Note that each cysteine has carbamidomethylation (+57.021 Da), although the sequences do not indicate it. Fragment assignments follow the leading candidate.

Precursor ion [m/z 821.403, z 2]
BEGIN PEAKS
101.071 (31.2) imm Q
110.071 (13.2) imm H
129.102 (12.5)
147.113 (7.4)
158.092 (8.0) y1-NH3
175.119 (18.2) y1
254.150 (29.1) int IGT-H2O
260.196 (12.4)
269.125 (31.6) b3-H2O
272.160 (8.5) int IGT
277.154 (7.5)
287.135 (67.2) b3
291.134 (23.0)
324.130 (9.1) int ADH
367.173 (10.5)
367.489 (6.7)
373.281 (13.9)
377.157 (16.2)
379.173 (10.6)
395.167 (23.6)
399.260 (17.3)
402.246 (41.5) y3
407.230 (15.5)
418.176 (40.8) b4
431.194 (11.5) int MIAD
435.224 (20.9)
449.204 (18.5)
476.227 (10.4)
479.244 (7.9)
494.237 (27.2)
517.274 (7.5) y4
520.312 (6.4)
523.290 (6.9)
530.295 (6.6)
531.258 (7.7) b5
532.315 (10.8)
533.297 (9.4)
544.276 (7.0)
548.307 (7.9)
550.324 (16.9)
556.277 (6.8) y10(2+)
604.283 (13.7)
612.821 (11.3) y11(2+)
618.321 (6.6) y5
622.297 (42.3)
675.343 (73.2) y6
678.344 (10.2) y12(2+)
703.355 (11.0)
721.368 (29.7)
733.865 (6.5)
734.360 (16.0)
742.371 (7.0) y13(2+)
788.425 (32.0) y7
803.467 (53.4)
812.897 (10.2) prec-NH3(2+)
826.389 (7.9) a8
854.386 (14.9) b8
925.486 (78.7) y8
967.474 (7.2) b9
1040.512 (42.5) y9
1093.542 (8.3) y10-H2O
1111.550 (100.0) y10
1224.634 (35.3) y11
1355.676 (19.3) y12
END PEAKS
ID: ASQMIADHIGTDLNR (prob. 0.99)
Formula: C67H112N22O24S | Matched intensity: 61% | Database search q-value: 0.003 | Precursor neutral mass: 1640.791 Da | Order taken from the database: A1-S2, L13-N14

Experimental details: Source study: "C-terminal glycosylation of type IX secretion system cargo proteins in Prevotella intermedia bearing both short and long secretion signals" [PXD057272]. The specimen is from Prevotella intermedia ATCC 25611 = DSM 20706. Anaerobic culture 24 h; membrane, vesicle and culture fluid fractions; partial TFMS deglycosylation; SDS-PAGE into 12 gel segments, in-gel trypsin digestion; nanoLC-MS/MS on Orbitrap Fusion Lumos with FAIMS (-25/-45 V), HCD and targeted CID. Conditions of this sample: strain: ATCC 25611; medium: brain-heart infusion and tryptic soy broth with hemin, vitamin K and cysteine; time: 24 h growth. Enzyme used for proteolysis: trypsin. Measurements were performed with Orbitrap Fusion Lumos as the instrument.